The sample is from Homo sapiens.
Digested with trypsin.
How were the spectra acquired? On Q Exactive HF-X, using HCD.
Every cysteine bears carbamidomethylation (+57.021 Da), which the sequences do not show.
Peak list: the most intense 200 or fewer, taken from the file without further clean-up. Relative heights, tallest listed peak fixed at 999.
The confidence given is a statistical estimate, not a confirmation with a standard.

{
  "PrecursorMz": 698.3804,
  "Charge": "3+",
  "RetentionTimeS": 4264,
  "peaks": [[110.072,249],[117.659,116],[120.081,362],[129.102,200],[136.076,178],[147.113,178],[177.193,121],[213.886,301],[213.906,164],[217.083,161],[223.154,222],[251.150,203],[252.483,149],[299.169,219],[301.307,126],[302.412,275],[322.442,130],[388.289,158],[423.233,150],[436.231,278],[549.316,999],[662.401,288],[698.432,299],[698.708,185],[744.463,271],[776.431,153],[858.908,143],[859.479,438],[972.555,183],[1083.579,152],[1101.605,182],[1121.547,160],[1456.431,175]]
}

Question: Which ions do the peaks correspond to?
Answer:
147.113  y1
388.289  y3
744.463  y6
859.479  y7
972.555  y8
1101.605  y9
251.150  b2
436.231  b4
549.316  b5
662.401  b6
776.431  b7
1121.547  b10
129.102  y1-H2O
1083.579  y9-H2O
423.233  b8-H2O^2
223.154  a2
299.169  internal-IAN
110.072  imm H

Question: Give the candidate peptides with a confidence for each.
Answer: HIANILNSEELDIQDLKK (near certain, 99%)

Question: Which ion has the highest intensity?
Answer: Peak m/z 549.316 -> b5: the first 5 residues (HIANI), charge 1+.

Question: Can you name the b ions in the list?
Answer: b2, b4, b5, b6, b7 and b10.

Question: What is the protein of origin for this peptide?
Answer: Apolipoprotein B-100 (APOB, P04114), residues 596 to 613.